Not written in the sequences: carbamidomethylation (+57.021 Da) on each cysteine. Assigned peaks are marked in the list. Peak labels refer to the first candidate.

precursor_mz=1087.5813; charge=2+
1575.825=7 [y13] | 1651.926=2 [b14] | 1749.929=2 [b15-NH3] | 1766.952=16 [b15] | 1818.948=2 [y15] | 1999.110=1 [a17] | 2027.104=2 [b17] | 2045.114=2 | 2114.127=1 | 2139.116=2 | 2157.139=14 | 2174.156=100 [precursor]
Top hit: LLEKDRQNRLGAKEDFLE
Estimated confidence: highly likely
Runners-up: none found
Mods: none
Formula: C94H156N28O31
Bonds covered: 5 of 17
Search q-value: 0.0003
From protein: Serine/threonine-protein kinase Sgk3 (SGK3, Q96BR1)
Protein's organism: Homo sapiens
Precursor neutral mass: 2173.148 Da

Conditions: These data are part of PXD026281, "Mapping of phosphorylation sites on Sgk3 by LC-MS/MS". Sample species: Homo sapiens. Experimental condition: strain: HEK 293T cells (expression host); material: purified recombinant Sgk3 protein; extract: GluC digest. The peptides come from proteins digested with Glu-C. These spectra were measured on Q Exactive. Multiply charged fragments may be listed at their singly charged m/z, since the data were charge-deconvoluted.